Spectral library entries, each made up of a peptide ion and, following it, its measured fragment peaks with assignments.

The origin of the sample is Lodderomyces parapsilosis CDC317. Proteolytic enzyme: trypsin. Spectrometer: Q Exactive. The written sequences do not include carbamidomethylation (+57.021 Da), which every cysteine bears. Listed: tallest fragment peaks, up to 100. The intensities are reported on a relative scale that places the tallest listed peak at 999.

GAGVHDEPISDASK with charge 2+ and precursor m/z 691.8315
120.0805 91
129.0656 85 b2
129.1025 329 y1-H2O
130.0502 105
130.0864 145 y1-NH3
133.0433 93
133.3590 98
136.0757 159
147.0763 205
147.1128 375 y1
151.5991 94
152.7094 91
158.5381 114
159.0767 166
175.1187 145
178.7857 118
182.6116 117
195.0764 282
216.1340 128 y2-H2O
230.1138 645
234.1448 406 y2
244.0926 222
245.0769 146
246.1829 123
253.0925 143
255.3556 118
257.1604 200 a4
258.7825 129
276.2040 126
282.1195 114
285.1552 210 b4
302.1629 116
305.1823 388 y3
347.2101 139
360.2232 148
373.2406 142
374.0977 129
394.2188 175 a5
422.2138 215 b5
475.1047 137
494.2394 177
507.2419 300 y5
513.7203 181
537.2352 190 b6
549.7571 969 y10++
560.7620 161
572.2769 287
580.3084 215
588.7331 152
628.3060 149
629.2963 233
633.2864 205
644.3203 184
652.3391 187
652.8287 204
659.5972 201
660.2651 186
661.3454 693
662.3729 151
666.2830 582 b7
670.6549 151
683.3248 263
684.8322 328
717.3770 487 y7
745.3932 283
846.4177 207 y8
866.4363 459
952.4019 175
961.4434 362 y9
995.4816 235
1098.5105 465 y10
1138.4684 182
1155.5060 999
ID confidence: confident